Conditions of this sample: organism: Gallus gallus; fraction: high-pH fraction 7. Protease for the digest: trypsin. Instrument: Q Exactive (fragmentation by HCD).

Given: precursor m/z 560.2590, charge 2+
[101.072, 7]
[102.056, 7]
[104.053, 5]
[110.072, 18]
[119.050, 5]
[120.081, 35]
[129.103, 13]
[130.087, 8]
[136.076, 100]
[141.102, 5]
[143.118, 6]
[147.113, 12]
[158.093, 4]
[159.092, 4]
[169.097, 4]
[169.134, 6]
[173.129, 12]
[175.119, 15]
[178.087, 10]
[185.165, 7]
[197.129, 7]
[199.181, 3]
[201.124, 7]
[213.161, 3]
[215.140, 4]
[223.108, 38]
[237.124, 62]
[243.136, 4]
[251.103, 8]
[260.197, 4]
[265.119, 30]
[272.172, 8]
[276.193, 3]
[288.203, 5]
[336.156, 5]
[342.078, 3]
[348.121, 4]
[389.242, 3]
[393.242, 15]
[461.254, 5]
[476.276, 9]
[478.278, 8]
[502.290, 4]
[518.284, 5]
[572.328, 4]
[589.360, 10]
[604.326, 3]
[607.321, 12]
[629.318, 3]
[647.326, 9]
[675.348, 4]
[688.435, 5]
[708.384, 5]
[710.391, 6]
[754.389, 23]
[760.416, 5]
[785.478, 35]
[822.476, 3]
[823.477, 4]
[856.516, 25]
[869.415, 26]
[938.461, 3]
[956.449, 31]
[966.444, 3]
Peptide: YSDFEW(kyn)LR
Chance of being right: 0.90
Modifications: oxidation to kynurenine on W6
Molecular formula: C52H70N12O16
Calculated mass: 1118.5033 Da
Mass error: +0.2 ppm
Matched intensity: 43%
Bonds covered: 7 of 7
Neutral mass: 1118.503 Da
Residues the ladder does not order: none
Assignments: 136.076 is imm. Y, 223.108 is a2, 120.081 is imm. F, 956.449 is y7, 869.415 is y6, 754.389 is y5, 175.119 is y1, 607.321 is y4, 251.103 is b2, 478.278 is y3, 102.056 is imm. E, 288.203 is y2, 461.254 is y3-NH3, 348.121 is b3-H2O, 159.092 is imm. W, 158.093 is y1-NH3